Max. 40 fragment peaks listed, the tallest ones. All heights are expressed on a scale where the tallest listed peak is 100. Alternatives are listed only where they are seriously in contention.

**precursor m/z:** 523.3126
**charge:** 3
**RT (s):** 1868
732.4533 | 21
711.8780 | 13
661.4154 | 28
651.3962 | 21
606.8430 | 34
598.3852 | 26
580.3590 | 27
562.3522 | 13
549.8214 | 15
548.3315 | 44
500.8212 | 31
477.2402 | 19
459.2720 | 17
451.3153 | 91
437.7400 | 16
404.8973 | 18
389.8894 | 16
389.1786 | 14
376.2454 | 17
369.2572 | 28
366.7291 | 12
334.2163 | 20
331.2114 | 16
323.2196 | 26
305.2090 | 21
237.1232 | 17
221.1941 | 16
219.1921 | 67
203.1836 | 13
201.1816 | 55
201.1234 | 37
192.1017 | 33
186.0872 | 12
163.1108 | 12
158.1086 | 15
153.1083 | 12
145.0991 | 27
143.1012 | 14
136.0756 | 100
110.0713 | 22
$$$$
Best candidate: [iTRAQ8plex]-ATALANAAEK[iTRAQ8plex] (high)
Molecular formula: C54[13C]14H118N18[15N]2O21
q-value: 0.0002
Protein: Paramyosin (C7M84_008709, A0A3R7M4R5)
Protein positions: 24-33
Organism: Penaeus vannamei
Stretches of unproven order: T2-A3, N6-A7
Marked peaks: 305.2090 = cleaved tag, 376.2454 = b1, 451.3153 = y1, 548.3315 = b3, 562.3522 = y2-H2O, 580.3590 = y2, 651.3962 = y3, 661.4154 = b4, 732.4533 = b5

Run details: In terms of species, the sample is from Penaeus vannamei. Recorded for this sample: material: hepatopancreas; treatment: white spot syndrome virus infection; time: 12 h post infection. Protease for the digest: trypsin. Instrument used: Q Exactive HF.